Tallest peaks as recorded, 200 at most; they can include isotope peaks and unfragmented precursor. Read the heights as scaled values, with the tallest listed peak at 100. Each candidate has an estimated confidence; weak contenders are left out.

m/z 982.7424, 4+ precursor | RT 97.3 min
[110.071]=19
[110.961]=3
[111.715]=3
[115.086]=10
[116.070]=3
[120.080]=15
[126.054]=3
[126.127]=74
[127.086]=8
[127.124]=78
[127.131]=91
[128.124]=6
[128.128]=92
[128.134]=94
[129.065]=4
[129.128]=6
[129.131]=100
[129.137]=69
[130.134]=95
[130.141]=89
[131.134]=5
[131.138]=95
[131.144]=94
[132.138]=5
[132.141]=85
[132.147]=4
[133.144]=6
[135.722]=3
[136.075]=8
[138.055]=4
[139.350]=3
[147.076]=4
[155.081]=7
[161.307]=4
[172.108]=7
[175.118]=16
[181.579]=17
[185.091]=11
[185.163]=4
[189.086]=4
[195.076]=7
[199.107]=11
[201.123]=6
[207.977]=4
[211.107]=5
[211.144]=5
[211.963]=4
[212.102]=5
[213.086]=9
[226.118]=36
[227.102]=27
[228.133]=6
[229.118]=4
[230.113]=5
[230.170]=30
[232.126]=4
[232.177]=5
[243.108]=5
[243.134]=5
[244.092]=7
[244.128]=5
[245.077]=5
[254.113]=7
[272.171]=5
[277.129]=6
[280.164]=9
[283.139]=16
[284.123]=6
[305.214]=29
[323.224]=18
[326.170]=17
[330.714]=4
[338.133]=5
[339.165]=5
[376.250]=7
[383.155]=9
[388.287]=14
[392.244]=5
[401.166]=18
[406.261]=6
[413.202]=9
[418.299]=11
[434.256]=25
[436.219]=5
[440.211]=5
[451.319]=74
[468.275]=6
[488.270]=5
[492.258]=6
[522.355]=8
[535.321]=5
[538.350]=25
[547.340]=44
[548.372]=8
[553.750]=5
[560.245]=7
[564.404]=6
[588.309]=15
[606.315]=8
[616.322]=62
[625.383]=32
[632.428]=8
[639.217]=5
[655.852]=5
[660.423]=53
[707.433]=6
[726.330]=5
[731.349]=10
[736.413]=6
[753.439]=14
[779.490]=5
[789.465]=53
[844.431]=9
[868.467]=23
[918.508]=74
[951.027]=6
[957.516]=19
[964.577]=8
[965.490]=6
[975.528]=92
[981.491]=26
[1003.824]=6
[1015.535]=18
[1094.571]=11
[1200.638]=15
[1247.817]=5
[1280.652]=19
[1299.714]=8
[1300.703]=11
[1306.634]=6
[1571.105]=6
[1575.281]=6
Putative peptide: [TMTpro]-ELLEEGPQVQPSSEPEVSSTQEDLFDQSSK[TMTpro]
Est. probability: 90%
Modified residues: a TMTpro tag on the N-terminus and a TMTpro tag on K30
Molecular formula: C156[13C]14H269N37[15N]4O64
Calculated mass: 3926.9406 Da
Precursor mass error: -0.0 ppm
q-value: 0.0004
Neutral mass: 3926.940 Da
Interpreted peaks:
120.080: immonium F
126.127: reporter
127.086: GP-CO internal
127.124: reporter
127.131: reporter
128.124: reporter
128.128: reporter
128.134: reporter
129.128: reporter
129.131: reporter
129.137: reporter
130.134: reporter
130.141: reporter
131.134: reporter
131.138: reporter
131.144: reporter
132.138: reporter
132.141: reporter
132.147: reporter
133.144: reporter
155.081: GP internal
185.091: PS internal
189.086: ST internal
199.107: EP-CO internal
201.123: EV-CO internal
211.107: EV-H2O internal
212.102: TQ-H2O internal
226.118: PQ internal
227.102: EP internal
228.133: QV internal
229.118: EV internal
230.113: TQ internal
243.134: LE internal
244.092: DQ internal
245.077: ED internal
283.139: GPQ internal
284.123: EGP internal
305.214: cleaved tag
326.170: PEV internal
401.166: PSSE internal
406.261: a1
413.202: PEVS internal
434.256: b1
451.319: y1
538.350: y2
547.340: b2
625.383: y3
632.428: a3
660.423: b3
736.413: y4-NH3
753.439: y4
789.465: b4
868.467: y5
918.508: b5
957.516: b6-H2O
975.528: b6
1015.535: y6
1200.638: b8
1299.714: b9

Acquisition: The sample under study is from Mus musculus. The digest was prepared with trypsin. Analysis was carried out on Orbitrap Fusion Lumos.